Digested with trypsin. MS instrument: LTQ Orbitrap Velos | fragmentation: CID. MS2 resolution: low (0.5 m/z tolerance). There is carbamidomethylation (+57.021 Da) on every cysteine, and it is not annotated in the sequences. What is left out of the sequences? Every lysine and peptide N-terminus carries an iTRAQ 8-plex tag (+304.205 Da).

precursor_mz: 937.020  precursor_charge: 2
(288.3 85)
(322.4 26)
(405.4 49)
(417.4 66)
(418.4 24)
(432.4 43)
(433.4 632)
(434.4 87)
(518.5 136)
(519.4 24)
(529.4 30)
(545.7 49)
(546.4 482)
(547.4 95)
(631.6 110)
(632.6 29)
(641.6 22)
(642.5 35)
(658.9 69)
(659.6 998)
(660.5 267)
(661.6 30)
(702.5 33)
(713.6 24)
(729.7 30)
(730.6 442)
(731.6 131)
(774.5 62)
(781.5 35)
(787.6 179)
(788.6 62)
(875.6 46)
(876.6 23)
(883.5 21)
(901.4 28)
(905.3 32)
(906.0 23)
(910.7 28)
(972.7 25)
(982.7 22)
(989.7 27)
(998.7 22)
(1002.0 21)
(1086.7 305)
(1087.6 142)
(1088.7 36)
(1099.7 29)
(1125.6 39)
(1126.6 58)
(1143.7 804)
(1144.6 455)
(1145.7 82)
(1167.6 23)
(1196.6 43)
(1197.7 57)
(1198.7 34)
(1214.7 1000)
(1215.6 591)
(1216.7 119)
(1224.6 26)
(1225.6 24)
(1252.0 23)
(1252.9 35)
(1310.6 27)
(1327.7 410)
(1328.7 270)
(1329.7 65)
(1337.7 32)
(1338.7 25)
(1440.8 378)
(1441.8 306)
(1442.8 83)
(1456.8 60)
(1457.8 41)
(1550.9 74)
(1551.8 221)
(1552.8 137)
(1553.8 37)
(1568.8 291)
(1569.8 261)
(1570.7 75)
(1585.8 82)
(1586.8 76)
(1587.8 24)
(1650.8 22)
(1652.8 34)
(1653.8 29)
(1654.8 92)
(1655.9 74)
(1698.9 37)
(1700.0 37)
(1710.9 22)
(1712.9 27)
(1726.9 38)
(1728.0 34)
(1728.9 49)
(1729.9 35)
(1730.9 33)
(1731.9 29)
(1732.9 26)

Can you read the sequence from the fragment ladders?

Precursor (2+) at m/z 937.020: neutral mass 1872.025 Da.

The y ions, taken from the C-terminus, build up from water plus a proton (19.018):
y2 288.3: +269.3 = tentatively L/I + R, order unknown
y3 417.4: +129.1 = E
y ion 774.5: +357.1 = a gap, not read here
y ion 875.6: +101.1 = T
y ion 989.7: +114.1 = N
y ion 1086.7: +97.0 = P
y ion 1143.7: +57.0 = G
y ion 1214.7: +71.0 = A
y ion 1327.7: +113.0 = L/I
y ion 1440.8: +113.1 = L/I
From: last y ion; to: whole peptide (MH+); difference: 432.2 = Q with the terminal +304.21

b series from the N-terminal end, starting value H+ (1.007):
b1 433.4: +432.4 = Q with the terminal +304.21
b ion 730.6: +297.2 = tentatively C(+57.02) + H, order unknown
b ion 787.6: +57.0 = G
b ion 998.7: +211.1 = tentatively N + P, order unknown
b ion 1099.7: +101.0 = T
b ion 1456.8: +357.1 = a gap, not read here
b ion 1585.8: +129.0 = E
b ion 1698.9: +113.1 = L/I
Subtract the last b ion from the whole peptide (MH+, less water): 156.1 = R

These singly charged ions give only part of the sequence: QLLAGPNT(357.1 Da)ELR. Any L could be I.

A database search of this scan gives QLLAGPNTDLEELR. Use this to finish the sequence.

DLE weighs 357.154, for the gap of 357.1.
Whole peptide: calculated 1872.026 Da, measured 1872.025.

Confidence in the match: 99%
Peak annotations: 1214.7 is y11; 659.6 is b3 or y5; 1143.7 is y10; 433.4 is b1; 1215.6 is y11 isotope; 546.4 is y4 or b2; 1144.6 is y10 isotope; 730.6 is b4; 1327.7 is y12; 1440.8 is y13; 1441.8 is y13 isotope; 1086.7 is y9; 1568.8 is b12-NH3; 1328.7 is y12 isotope; 1569.8 is b12-NH3 isotope; 787.6 is b5; 1087.6 is y9 isotope; 518.5 is a2; 731.6 is b4 isotope; 631.6 is a3; 434.4 is b1 isotope; 288.3 is y2; 1585.8 is b12; 1586.8 is b12 isotope; 417.4 is y3; 788.6 is b5 isotope; 774.5 is y6; 1456.8 is b11; 1126.6 is y10-NH3; 405.4 is a1; 875.6 is y7; 1196.6 is y11-H2O; 1457.8 is b11 isotope; 1700.0 is b13 isotope; 1698.9 is b13; 702.5 is a4; 1099.7 is b8; 989.7 is y8; 418.4 is y3 isotope; 713.6 is b4-NH3; 876.6 is y7 isotope; 641.6 is b3-H2O; 998.7 is b7